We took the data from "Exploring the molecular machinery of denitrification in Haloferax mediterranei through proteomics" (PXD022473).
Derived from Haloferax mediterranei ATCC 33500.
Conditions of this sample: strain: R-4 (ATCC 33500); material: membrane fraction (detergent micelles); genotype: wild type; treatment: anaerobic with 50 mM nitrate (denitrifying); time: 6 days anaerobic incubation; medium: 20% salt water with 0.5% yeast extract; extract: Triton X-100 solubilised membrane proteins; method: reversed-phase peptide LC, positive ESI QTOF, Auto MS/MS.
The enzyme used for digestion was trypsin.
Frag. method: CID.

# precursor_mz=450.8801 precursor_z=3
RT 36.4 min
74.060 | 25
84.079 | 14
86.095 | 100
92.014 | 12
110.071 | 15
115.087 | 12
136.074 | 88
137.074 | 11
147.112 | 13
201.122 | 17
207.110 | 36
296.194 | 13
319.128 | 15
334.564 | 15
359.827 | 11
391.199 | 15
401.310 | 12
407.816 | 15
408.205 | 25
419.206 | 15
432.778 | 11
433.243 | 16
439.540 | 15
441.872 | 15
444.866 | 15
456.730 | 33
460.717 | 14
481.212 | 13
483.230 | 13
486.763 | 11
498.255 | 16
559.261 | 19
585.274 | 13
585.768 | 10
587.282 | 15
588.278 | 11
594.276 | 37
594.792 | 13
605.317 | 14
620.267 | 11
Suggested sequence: not identified